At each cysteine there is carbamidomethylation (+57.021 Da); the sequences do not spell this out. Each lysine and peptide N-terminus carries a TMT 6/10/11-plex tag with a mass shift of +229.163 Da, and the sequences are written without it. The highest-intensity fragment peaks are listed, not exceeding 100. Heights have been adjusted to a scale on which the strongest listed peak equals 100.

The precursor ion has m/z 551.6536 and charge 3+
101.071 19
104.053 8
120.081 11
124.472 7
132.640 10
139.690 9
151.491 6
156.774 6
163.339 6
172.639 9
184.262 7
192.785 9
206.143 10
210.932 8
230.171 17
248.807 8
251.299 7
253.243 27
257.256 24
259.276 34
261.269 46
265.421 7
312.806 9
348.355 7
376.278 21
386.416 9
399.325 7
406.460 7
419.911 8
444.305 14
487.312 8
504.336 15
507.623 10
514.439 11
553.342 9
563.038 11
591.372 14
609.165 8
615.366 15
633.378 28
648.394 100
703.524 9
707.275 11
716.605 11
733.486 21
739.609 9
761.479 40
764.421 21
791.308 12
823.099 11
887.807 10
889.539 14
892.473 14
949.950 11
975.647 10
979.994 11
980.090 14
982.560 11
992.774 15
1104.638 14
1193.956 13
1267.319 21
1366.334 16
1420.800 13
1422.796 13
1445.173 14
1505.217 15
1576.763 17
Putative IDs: {"TLFGLQMEQK": "very high"}
PTMs: only the fixed ones
Formula: C69[13C]8H127N15[15N]2O20S
Calculated mass: 1651.9373 Da
Precursor error: +1.0 ppm
Intensity explained: 38%
Cleavages seen: 8 of 9
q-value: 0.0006
From protein: Phosphoribosylaminoimidazolecarboxamide formyltransferase / IMP cyclohydrolase (MGAL_10B016026, A0A8B6E7X0)
Position in protein: 227-236
Species: Mytilus galloprovincialis
Residues the ladder does not order: T1-L2
Ions assigned: 101.071 immonium Q; 104.053 immonium M; 120.081 immonium F; 230.171 intact tag; 376.278 y_1; 444.305 b_2; 487.312 y_2-NH3; 504.336 y_2; 591.372 b_3; 615.366 y_3-H2O; 633.378 y_3; 648.394 b_4; 733.486 a_5; 761.479 b_5; 764.421 y_4; 889.539 b_6; 892.473 y_5

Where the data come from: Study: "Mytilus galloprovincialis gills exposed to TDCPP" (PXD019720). Species of origin: Mytilus galloprovincialis. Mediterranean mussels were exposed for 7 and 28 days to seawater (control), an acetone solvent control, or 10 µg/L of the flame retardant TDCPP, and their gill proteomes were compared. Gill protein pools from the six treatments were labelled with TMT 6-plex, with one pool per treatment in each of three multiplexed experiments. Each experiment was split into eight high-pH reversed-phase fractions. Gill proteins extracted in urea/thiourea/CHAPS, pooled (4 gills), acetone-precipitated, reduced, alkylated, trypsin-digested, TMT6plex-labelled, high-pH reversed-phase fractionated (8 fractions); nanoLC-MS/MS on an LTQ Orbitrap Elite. The sample: run type: fraction series; material: gills; mixed conditions: control, solvent control (acetone) and TDCPP 10 µg/L at 7 and 28 days; extract: high pH reversed-phase peptide fraction; fraction: fraction 7. Proteolysis: trypsin. Acquisition instrument: LTQ Orbitrap Elite.